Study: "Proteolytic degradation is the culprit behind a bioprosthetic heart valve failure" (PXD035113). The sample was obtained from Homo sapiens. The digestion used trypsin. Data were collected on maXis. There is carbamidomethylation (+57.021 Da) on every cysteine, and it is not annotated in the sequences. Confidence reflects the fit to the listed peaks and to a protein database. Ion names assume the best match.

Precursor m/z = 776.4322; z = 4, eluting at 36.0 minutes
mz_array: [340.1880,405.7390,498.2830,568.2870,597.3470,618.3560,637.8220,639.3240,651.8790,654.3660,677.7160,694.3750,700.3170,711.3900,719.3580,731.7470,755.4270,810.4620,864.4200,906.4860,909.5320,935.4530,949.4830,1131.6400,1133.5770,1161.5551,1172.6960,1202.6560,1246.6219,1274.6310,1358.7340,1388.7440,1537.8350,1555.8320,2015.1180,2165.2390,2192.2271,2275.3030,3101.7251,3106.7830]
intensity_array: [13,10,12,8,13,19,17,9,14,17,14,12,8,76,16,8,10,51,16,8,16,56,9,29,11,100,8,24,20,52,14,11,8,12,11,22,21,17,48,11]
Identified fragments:
- y4, 498.28
- y5, 597.35
- y6, 654.37
- y7, 711.39
- y8, 810.46
- y8^2+, 405.74
- y9, 909.53
- b10, 1131.64
- b11, 1202.66
- b18^3+, 677.72
- y7-NH3, 694.38
Shortlist:
- QVRPIVGPFHAVLKLEMN[+0.9840]YVVGGVVSHR: toss-up
- Q[+0.9840]VRPIVGPFHAVLKLEMNYVVGGVVSHR: long shot
- QVRPIVGPFHAVLKLEMNYVVGGVVSHR with an M+1 precursor: long shot